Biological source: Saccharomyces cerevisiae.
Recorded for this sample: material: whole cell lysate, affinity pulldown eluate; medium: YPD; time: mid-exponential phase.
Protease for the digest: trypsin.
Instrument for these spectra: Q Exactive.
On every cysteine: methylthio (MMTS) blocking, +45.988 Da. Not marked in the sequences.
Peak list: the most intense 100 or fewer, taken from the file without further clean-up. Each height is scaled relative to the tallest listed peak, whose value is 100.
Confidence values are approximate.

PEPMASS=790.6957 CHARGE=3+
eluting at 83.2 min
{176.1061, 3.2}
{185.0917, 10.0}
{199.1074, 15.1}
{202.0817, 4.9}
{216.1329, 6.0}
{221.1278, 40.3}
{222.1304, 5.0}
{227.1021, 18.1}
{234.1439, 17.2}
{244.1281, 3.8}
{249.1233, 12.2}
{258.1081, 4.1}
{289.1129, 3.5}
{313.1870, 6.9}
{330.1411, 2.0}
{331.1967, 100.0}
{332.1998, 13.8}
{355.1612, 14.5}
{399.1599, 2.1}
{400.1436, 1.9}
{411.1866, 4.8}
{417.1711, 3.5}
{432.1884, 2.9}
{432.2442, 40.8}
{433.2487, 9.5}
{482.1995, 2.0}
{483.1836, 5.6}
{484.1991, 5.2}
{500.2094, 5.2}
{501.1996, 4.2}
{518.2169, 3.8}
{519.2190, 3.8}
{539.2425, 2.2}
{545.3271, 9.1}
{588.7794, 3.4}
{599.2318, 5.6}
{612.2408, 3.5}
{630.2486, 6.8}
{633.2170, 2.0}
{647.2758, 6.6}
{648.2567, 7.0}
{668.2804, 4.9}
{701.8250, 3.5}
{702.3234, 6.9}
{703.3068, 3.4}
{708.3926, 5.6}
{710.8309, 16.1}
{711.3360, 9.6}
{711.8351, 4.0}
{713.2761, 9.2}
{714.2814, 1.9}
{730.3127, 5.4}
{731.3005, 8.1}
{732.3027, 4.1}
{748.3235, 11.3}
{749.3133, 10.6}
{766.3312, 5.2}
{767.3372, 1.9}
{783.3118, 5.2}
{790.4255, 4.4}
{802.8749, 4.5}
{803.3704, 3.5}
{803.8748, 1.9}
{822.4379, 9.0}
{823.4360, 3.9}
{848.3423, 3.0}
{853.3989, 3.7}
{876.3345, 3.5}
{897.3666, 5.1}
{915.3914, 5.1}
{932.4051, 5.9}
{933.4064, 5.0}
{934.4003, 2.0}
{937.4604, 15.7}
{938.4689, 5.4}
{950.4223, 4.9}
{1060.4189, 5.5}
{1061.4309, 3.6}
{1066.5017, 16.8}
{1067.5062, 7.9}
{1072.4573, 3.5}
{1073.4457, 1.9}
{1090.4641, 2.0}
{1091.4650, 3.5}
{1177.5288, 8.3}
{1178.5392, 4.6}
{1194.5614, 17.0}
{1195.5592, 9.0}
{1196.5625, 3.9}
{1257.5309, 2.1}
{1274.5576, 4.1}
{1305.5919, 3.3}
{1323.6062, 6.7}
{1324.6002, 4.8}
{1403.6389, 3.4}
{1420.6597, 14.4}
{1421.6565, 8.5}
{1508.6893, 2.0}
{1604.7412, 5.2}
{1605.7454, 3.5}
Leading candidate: TFSNSGATPSPEQEDNYLTPSK
ID confidence: 0.99
Modifications: none; Theoretical neutral mass: 2369.0659 Da; Precursor error: -0.3 ppm; Explained intensity: 83%; Bonds covered: 14 of 21; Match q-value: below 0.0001; Organism: Saccharomyces cerevisiae; Measured neutral mass: 2369.065 Da; Order not fixed by the main ion series: T1-F2, S3-A7, P9-S10, S21-K22
Marked peaks: 331.20 [y3]; 432.24 [y4]; 221.13 [a2]; 227.10 [internal PE]; 234.14 [y2]; 1194.56 [y10]; 1066.50 [y9]; 710.83 [y12^2+]; 937.46 [y8]; 199.11 [internal TP]; 355.16 [internal PEQ]; 1420.66 [y12]; 332.20 [y3 iso1]; 249.12 [b2]; 748.32 [b8-H2O]; 749.31 [b8-NH3]; 185.09 [internal PS]; 711.34 [y12^2+ iso1]; 433.25 [y4 iso1]; 713.28 [internal PEQEDN]; 545.33 [y5]; 1195.56 [y10 iso1]; 822.44 [y7]; 1421.66 [y12 iso1]; 1177.53 [y10-NH3]; 1067.51 [y9 iso1]; 648.26 [b7-NH3]; 313.19 [y3-H2O]; 702.32 [y12-NH3^2+]; 1323.61 [y11]; 647.28 [b7-H2O]; 216.13 [y2-H2O]; 932.41 [b10-H2O]; 708.39 [y6]; 599.23 [internal PEQED]; 938.47 [y8 iso1]; 484.20 [internal PEQE]; 766.33 [b8]; 1604.74 [y14]; 933.41 [b10-H2O iso1]; 222.13 [a2 iso1]; 202.08 [internal SN]; 950.42 [b10]; 411.19 [internal PSPE]; 1324.60 [y11 iso1]; 1178.54 [y10-NH3 iso1]; 802.87 [y14^2+]; 258.11 [internal EQ]; 711.84 [y12^2+ iso2]; 823.44 [y7 iso1]; 1196.56 [y10 iso2]; 519.22 [b5-H2O]; 853.40 [y15^2+]; 701.83 [y12-H2O^2+]; 1605.75 [y14 iso1]; 289.11 [internal SNS]; 803.37 [y14^2+ iso1]; 1403.64 [y12-NH3]; 588.78 [y10-H2O^2+]; 1305.59 [y11-H2O]; 432.19 [b4-H2O]; 539.24 [internal PSPEQ]; 330.14 [internal NSGA]; 714.28 [internal PEQEDN iso1]; 767.34 [b8 iso1]; 803.87 [y14^2+ iso2]